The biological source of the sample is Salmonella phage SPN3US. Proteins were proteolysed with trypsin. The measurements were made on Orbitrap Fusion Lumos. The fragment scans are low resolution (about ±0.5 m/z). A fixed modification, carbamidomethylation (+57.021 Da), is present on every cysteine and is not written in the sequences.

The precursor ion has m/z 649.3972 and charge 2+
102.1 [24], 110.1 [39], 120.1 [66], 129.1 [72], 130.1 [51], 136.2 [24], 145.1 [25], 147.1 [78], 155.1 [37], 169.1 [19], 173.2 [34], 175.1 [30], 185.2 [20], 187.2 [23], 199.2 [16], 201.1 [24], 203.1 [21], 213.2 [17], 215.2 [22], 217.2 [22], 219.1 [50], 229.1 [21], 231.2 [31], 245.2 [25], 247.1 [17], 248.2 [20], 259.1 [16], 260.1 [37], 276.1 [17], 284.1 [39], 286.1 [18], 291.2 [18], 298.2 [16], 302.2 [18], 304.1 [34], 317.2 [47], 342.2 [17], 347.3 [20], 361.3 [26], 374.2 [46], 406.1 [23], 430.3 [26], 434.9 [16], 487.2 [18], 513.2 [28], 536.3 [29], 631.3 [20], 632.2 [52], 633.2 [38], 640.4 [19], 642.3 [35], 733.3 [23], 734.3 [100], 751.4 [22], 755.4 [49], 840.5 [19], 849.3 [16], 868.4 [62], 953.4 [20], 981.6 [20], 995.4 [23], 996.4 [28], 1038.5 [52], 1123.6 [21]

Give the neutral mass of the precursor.
Using (m/z − 1.00728) × 2, the mass is 1296.780 Da.

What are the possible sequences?
RQLDEILLGLK, 99%

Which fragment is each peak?
y1 at 147.1 | a1 or y1-H2O at 129.1 | b7 at 868.4 | b9 at 1038.5 | b6 at 755.4 | y3 at 317.2 | y2 at 260.1 | b5 at 642.3 | b4 at 513.2 | y4 at 430.3 | y10-H2O or a10 at 1123.6 | b8 at 981.6 | precursor-H2O++ at 640.4 | a7 at 840.5 | b7++ at 434.9